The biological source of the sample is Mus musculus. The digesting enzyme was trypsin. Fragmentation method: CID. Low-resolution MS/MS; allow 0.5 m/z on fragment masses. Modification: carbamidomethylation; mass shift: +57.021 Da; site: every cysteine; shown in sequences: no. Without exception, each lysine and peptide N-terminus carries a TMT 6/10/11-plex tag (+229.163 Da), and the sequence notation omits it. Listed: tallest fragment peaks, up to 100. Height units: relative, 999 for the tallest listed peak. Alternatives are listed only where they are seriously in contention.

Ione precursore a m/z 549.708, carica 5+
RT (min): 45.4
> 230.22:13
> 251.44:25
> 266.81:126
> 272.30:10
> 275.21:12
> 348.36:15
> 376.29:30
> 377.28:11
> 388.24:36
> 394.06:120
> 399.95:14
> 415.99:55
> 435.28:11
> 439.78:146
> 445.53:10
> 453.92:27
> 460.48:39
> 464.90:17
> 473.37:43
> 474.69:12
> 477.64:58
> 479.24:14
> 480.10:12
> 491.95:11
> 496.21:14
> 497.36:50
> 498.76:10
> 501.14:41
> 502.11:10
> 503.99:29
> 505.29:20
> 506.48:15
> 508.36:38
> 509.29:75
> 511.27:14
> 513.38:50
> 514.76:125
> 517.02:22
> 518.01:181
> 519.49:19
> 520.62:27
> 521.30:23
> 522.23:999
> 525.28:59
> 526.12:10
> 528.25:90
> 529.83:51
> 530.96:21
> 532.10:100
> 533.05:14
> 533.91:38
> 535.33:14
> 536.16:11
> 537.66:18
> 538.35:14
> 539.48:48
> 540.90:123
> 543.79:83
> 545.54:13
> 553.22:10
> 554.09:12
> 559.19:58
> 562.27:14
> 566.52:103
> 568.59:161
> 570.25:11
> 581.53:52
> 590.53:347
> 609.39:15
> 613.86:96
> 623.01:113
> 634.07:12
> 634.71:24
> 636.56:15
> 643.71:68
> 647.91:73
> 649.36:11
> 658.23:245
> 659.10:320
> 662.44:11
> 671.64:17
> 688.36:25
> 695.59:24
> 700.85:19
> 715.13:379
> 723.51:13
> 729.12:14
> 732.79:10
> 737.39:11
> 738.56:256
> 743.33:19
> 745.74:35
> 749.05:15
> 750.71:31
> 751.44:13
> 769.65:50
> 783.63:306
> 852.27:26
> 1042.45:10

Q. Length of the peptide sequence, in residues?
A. 20 amino acid residues.

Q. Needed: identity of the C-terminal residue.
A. Arginine [R].

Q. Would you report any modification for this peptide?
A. No, nothing to report.

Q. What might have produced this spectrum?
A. RDQNYPGAIAIHHPNVAEKR
Chance of being right: 99%

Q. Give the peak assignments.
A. 266.81 y2²⁺, 453.92 b5²⁺, 532.10 y2, 533.05 y2+i, 566.52 b8²⁺, 568.59 b13³⁺, 590.53 y8²⁺, 613.86 y15³⁺ or b9-H2O²⁺, 623.01 b9²⁺, 658.23 b10²⁺, 715.13 b11²⁺, 738.56 b18³⁺, 783.63 b12²⁺